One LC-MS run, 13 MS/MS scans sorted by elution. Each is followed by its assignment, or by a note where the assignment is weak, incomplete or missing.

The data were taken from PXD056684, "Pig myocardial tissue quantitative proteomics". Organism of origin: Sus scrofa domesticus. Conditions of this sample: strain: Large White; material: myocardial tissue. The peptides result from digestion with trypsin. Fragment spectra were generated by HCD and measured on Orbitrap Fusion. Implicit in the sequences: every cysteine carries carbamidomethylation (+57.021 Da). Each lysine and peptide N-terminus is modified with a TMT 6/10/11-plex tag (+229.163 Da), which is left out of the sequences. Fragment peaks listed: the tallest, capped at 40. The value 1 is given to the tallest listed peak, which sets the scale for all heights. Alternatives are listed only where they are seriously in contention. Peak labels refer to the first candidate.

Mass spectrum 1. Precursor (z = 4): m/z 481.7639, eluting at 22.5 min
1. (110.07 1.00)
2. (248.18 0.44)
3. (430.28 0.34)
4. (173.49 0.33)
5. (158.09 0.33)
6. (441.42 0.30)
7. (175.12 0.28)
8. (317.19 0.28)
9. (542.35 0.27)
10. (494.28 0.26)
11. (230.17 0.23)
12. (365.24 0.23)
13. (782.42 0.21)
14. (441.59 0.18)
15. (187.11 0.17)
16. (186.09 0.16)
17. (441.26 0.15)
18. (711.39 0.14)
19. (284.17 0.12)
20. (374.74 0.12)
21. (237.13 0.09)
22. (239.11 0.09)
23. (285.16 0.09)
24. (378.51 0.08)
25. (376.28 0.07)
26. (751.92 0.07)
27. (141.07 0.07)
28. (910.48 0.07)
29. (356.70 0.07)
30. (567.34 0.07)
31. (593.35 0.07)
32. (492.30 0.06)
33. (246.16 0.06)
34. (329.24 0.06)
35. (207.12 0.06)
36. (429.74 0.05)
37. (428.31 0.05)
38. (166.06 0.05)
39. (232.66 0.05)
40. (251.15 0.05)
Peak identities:
y(1)	175.12
y(2)	246.16
y(3)	317.19
y(4)	430.28
y(5)	567.34
y(5)^2+	284.17
y(7)	711.39
y(8)	782.42
y(9)	910.48
y(1)-17	158.09
VH internal	237.13
HT internal	239.11
HL internal	251.15
immonium H	110.07
tag ion	230.17
Ranked matches:
#1 NAVHTYVQAGSHLAAR, probability 0.99
Error: -0.7 ppm
Bond coverage: 8 of 15
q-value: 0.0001

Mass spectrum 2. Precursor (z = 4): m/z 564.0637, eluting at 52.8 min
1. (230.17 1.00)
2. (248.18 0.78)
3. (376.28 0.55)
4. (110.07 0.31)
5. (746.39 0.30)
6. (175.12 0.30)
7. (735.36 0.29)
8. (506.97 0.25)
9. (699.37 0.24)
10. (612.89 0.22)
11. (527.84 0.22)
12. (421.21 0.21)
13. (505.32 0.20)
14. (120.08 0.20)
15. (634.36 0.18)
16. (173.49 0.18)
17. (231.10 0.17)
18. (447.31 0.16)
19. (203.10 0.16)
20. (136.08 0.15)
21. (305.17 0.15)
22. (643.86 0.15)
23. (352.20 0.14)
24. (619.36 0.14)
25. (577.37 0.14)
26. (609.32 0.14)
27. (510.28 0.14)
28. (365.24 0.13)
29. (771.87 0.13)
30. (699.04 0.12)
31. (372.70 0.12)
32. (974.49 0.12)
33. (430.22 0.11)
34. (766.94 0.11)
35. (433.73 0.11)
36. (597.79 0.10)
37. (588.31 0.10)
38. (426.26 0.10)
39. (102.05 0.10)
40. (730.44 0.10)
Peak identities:
y(1)	376.28
y(2)	505.32
y(3)	634.36
y(6)^3+	426.26
y(8)^3+	506.97
b(4)	735.36
immonium E	102.05
immonium F	120.08
tag ion	230.17
Ranked matches:
#1 NFEDLEKEREEK, probability 0.90
Error: -0.0 ppm
Bond coverage: 5 of 11
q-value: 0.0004

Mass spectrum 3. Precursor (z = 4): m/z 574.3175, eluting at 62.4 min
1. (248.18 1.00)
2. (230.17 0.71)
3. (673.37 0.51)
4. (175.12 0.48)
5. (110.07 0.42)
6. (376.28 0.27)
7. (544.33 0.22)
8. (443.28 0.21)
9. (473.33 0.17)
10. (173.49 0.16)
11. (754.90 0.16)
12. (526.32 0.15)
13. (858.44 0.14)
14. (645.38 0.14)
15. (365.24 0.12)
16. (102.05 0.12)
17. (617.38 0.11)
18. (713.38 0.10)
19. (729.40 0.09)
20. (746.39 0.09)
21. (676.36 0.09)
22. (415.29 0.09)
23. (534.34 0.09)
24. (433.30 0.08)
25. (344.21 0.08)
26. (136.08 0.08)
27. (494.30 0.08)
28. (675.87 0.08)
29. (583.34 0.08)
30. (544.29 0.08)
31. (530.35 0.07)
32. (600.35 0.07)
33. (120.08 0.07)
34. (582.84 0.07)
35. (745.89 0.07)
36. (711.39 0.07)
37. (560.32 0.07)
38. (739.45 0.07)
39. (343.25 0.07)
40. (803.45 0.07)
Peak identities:
y(1)	175.12
y(7)^2+	582.84
y(9)^2+	675.87
y(10)^2+	711.39
y(11)^2+	754.90
b(2)	344.21
b(3)	443.28
b(4)	544.33
b(5)	673.37
y(11)-18^2+	745.89
y(11)-17^2+	746.39
b(4)-18	526.32
a(3)	415.29
a(5)	645.38
immonium E	102.05
immonium F	120.08
tag ion	230.17
y(7)^2+ M+1	583.34
Ranked matches:
#1 GGVTEISAADKAEEFRR, probability 0.99
Error: -1.0 ppm
Bond coverage: 9 of 16
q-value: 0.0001

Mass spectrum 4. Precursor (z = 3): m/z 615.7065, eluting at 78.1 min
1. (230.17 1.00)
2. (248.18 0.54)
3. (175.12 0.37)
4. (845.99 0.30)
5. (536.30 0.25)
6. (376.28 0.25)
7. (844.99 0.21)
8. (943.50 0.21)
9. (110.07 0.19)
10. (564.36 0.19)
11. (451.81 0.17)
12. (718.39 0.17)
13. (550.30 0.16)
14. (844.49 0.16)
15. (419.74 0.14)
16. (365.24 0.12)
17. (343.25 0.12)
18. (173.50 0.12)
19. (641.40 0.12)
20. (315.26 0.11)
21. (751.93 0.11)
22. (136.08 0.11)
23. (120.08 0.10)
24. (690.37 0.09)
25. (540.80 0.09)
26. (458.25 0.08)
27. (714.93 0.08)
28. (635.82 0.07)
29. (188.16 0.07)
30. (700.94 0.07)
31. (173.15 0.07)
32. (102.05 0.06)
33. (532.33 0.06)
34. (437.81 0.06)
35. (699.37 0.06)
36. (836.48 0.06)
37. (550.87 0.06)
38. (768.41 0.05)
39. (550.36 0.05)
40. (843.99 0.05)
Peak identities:
y(1)	175.12
y(6)	718.39
y(8)	943.50
y(11)^2+	751.93
b(1)	343.25
b(4)^2+	451.81
b(6)^2+	564.36
b(8)^2+	641.40
b(9)^2+	714.93
a(1)	315.26
immonium E	102.05
immonium F	120.08
tag ion	230.17
Ranked matches:
#1 ITTKPQPGFLER, probability 0.99
Error: +2.8 ppm
Bond coverage: 6 of 11
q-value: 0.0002

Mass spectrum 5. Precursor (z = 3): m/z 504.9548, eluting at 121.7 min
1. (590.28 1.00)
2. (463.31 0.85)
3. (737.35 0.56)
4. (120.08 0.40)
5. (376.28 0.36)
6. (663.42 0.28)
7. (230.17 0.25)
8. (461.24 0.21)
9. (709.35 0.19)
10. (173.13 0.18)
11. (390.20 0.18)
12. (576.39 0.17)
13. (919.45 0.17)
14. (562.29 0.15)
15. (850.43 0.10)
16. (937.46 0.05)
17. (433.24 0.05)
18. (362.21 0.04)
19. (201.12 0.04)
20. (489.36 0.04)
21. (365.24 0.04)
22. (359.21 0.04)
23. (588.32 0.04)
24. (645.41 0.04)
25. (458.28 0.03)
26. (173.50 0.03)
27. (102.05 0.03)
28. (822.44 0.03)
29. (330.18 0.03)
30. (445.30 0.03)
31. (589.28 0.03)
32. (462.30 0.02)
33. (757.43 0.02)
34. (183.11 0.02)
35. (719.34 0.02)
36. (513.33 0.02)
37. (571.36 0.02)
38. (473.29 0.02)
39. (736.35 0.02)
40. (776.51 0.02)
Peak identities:
y(1)	376.28
y(2)	463.31
y(3)	576.39
y(4)	663.42
y(5)	776.51
b(1)	390.20
b(2)	461.24
b(3)	590.28
b(4)	737.35
b(5)	850.43
b(6)	937.46
y(2)-18	445.30
y(4)-18	645.41
b(4)-18	719.34
b(6)-18	919.45
a(1)	362.21
a(2)	433.24
a(3)	562.29
a(4)	709.35
a(5)	822.44
LS-28 internal	173.13
LS-18 internal	183.11
LS internal	201.12
immonium E	102.05
immonium F	120.08
tag ion	230.17
Ranked matches:
#1 CAEFLSLSK, probability 0.99
Error: +0.1 ppm
Bond coverage: 8 of 8
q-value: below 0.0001

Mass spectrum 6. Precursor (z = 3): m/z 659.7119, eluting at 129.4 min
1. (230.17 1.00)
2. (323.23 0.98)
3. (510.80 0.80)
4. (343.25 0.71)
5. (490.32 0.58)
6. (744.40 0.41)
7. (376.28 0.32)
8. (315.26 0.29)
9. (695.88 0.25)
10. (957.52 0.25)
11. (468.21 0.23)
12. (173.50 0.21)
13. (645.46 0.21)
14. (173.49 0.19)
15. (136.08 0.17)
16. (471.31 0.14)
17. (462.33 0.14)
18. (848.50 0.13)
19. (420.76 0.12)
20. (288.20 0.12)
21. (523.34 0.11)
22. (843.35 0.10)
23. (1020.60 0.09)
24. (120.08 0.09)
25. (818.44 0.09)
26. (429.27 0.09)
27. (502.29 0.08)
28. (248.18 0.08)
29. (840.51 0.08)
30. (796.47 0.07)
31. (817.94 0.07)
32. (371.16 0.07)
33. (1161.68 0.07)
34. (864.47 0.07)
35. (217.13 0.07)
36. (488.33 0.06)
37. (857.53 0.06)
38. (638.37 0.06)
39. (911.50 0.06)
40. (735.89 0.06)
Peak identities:
y(1)	376.28
y(3)	645.46
y(3)^2+	323.23
y(5)	857.53
y(5)^2+	429.27
y(6)	1020.60
y(6)^2+	510.80
y(10)^2+	695.88
y(11)^2+	744.40
y(12)^2+	817.94
b(1)	343.25
b(2)	490.32
b(7)	957.52
y(5)-17	840.51
y(5)-17^2+	420.76
y(6)-17^2+	502.29
y(11)-17^2+	735.89
a(1)	315.26
a(2)	462.33
PSAD internal	371.16
PPSAD internal	468.21
immonium F	120.08
immonium Y	136.08
tag ion	230.17
y(12)^2+ M+1	818.44
Ranked matches:
#1 LFPPSADYPDLRK, probability 0.99
Error: +0.1 ppm
Bond coverage: 7 of 12
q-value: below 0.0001

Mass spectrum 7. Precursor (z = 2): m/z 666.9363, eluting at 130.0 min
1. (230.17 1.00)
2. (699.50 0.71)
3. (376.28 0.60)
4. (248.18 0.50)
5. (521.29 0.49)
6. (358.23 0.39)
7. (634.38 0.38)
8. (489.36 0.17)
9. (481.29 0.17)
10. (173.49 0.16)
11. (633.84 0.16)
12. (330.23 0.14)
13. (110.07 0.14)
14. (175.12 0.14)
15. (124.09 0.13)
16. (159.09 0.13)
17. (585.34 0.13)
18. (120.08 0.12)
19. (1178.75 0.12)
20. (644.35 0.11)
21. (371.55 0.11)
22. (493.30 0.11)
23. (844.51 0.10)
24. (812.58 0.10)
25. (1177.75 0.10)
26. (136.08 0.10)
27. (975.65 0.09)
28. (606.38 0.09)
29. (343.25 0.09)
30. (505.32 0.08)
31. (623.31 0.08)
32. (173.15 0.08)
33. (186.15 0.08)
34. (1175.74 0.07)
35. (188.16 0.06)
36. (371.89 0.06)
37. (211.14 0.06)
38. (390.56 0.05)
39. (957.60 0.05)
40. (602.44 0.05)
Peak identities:
y(1)	376.28
y(2)	489.36
y(3)	602.44
y(4)	699.50
y(5)	812.58
y(6)	975.65
b(1)	358.23
b(2)	521.29
b(3)	634.38
b(5)	844.51
b(6)	957.60
a(1)	330.23
a(2)	493.30
a(3)	606.38
LP internal	211.14
immonium Y	136.08
tag ion	230.17
Ranked matches:
#1 QYLPLIK, probability 0.99
Error: -0.2 ppm
Bond coverage: 6 of 6
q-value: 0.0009

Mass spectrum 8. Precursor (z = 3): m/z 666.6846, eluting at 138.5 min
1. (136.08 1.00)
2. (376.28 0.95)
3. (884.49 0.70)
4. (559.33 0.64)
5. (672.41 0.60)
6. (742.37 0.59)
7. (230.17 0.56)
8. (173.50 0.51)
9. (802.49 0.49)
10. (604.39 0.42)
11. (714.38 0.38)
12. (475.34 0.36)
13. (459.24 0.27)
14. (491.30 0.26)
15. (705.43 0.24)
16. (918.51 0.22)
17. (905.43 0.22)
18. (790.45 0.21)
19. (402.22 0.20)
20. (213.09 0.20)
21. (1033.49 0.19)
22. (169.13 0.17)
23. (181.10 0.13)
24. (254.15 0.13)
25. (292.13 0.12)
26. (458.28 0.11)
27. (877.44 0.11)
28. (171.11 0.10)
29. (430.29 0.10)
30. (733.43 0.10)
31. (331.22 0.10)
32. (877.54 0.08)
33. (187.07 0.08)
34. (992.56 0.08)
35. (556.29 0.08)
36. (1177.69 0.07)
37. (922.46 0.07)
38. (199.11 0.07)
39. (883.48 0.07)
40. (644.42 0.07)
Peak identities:
y(1)	376.28
y(2)	491.30
y(3)	604.39
y(4)	705.43
y(5)	802.49
b(2)	402.22
b(3)	459.24
b(4)	556.29
b(5)	742.37
b(6)	905.43
b(7)	1033.49
a(5)	714.38
a(6)	877.44
PT-28 internal	171.11
PT-18 internal	181.10
PT internal	199.11
YQ internal	292.13
immonium Y	136.08
tag ion	230.17
Ranked matches:
#1 GDGPWYQYPTIDK, probability 0.99
Error: +1.0 ppm
Bond coverage: 11 of 12
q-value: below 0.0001
Source protein: NADH dehydrogenase [ubiquinone] 1 beta subcomplex subunit 5, mitochondrial (NDUFB5, A0A8D0U647)
Protein's organism: Sus scrofa
Probable co-eluting peptide: TVEIPDPVGAGEEVK, charge 3, m/z 666.71; its peaks: b(2) 430.29, y(2) 475.34, b(3) 559.33, b(4) 672.41, y(4) 733.43, y(5) 790.45, b(6) 884.49, y(7) 918.51

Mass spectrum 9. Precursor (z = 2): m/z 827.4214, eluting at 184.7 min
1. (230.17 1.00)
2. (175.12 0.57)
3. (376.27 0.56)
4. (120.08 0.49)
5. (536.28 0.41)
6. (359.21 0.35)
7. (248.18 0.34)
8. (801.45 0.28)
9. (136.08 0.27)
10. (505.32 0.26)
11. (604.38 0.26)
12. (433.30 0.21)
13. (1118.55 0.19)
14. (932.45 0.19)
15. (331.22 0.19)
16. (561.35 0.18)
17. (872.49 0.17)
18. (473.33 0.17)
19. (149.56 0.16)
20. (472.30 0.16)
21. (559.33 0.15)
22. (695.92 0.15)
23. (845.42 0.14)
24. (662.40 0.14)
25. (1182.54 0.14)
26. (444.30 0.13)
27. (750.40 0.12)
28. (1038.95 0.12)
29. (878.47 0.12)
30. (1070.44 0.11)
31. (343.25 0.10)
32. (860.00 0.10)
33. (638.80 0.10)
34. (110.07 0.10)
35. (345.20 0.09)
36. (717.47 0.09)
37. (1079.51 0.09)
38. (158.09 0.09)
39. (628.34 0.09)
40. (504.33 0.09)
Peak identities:
y(1)	175.12
y(4)	536.28
y(10)	1182.54
b(1)	359.21
b(2)	472.30
b(3)	559.33
b(5)	801.45
b(6)	872.49
b(8)	1118.55
y(1)-17	158.09
a(1)	331.22
a(2)	444.30
immonium F	120.08
tag ion	230.17
Ranked matches:
#1 EISLEAMDFVDR, probability 0.99
Error: -0.0 ppm
Bond coverage: 7 of 11
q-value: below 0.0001

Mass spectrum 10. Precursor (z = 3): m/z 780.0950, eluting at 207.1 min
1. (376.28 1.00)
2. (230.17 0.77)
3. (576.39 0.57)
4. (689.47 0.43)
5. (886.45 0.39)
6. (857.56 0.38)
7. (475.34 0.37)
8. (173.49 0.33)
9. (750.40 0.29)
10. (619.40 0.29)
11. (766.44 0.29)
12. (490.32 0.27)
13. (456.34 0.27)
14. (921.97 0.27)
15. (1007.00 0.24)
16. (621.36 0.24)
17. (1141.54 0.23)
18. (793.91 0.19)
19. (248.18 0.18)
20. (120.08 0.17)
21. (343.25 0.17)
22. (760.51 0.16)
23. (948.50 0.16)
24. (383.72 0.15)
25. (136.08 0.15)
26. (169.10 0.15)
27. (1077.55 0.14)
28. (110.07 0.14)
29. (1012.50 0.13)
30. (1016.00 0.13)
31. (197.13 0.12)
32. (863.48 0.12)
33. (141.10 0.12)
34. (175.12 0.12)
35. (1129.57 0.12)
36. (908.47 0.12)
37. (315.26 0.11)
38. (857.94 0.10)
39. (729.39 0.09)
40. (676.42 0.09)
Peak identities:
y(1)	376.28
y(4)	676.42
immonium F	120.08
tag ion	230.17
Ranked matches:
#1 EFLPEGQDVSAFITAQK, probability 0.60
Probable co-eluting peptide: ILYM[Oxidation]MDEINNPALTVK, charge 3, m/z 780.43; its peaks: b(2) 456.34, y(2) 475.34, y(3) 576.39, b(3) 619.40, y(4) 689.47, y(5) 760.51, b(4) 766.44, y(6) 857.56, b(6) 1012.50, b(7) 1141.54

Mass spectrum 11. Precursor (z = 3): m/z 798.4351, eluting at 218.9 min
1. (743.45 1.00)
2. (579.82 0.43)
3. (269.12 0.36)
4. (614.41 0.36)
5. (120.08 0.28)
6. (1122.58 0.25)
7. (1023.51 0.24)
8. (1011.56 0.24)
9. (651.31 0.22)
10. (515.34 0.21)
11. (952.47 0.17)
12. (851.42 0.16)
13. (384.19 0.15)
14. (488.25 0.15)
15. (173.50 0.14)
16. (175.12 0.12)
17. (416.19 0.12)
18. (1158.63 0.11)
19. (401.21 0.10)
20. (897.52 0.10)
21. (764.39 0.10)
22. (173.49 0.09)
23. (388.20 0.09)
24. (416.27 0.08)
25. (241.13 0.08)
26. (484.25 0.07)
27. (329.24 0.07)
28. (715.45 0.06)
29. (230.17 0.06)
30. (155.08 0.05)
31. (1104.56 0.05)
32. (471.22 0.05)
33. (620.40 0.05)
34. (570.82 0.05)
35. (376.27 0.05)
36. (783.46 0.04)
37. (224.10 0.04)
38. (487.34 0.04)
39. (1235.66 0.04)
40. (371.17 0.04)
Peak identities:
y(1)	175.12
y(3)	401.21
y(4)	488.25
y(5)	651.31
y(6)	764.39
y(7)	851.42
y(8)	952.47
y(9)	1023.51
y(10)	1122.58
y(11)	1235.66
b(1)	329.24
b(2)	416.27
b(3)	515.34
b(4)	614.41
b(5)	743.45
b(7)	897.52
b(8)	1011.56
b(9)	1158.63
y(3)-17	384.19
y(4)-17	471.22
y(10)-18	1104.56
a(3)	487.34
a(5)	715.45
PG internal	155.08
PGN internal	269.12
PGNF internal	416.19
immonium F	120.08
tag ion	230.17
Ranked matches:
#1 VSVVEPGNFIVATSLYSPER, probability 0.99
Error: -0.3 ppm
Bond coverage: 17 of 19
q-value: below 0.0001

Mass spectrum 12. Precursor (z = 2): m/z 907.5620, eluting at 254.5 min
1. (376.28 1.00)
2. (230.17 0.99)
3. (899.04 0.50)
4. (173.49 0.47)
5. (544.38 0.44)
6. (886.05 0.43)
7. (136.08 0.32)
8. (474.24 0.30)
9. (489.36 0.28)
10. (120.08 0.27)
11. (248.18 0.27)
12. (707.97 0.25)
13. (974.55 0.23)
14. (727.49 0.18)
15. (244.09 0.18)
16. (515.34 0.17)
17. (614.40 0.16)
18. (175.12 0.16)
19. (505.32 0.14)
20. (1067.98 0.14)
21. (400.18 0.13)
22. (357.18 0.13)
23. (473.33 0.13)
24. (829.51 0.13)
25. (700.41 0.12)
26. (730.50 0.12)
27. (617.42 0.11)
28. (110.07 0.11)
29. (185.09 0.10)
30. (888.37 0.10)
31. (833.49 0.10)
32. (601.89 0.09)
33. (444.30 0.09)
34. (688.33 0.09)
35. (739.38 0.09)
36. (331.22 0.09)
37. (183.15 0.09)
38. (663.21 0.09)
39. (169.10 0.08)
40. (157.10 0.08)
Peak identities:
y(1)	376.28
y(6)	974.55
b(1)	331.22
b(2)	444.30
b(3)	515.34
b(4)	614.40
b(5)	727.49
p-17^2+	899.04
tag ion	230.17
Ranked matches:
#1 TIAVLLPCLLDK, probability 0.99
Error: -3.2 ppm
Bond coverage: 7 of 11
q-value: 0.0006
Source protein: Proteasome adapter and scaffold protein ECM29 (KIAA0368, A0A0B8RVS2)
Protein's organism: Sus scrofa

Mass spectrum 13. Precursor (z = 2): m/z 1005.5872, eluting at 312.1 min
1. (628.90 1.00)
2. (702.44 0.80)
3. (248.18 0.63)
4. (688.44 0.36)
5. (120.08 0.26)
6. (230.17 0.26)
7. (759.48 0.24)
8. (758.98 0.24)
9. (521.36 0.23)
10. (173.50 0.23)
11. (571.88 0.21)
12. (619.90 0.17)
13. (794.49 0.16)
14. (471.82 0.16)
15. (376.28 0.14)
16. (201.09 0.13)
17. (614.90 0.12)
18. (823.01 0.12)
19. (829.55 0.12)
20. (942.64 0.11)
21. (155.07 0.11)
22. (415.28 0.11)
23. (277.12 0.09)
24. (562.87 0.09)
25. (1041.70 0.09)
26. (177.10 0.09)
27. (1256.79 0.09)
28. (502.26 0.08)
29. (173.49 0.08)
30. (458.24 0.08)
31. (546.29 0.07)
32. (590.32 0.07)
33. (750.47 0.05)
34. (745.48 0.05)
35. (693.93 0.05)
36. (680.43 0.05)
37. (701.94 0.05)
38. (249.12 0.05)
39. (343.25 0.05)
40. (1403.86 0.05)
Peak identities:
b(1)	343.25
b(3)	829.55
b(4)	942.64
b(5)	1041.70
b(7)	1256.79
b(7)^2+	628.90
b(8)	1403.86
b(8)^2+	702.44
b(9)^2+	758.98
b(10)^2+	794.49
b(11)^2+	823.01
y(2)-18	201.09
b(7)-18^2+	619.90
b(8)-17^2+	693.93
b(9)-17^2+	750.47
FE-28 internal	249.12
FE internal	277.12
immonium F	120.08
tag ion	230.17
b(9)^2+ M+1	759.48
Ranked matches:
#1 LKEIVTNFLAGFEA, probability 0.99
Error: -0.2 ppm
Bond coverage: 9 of 13
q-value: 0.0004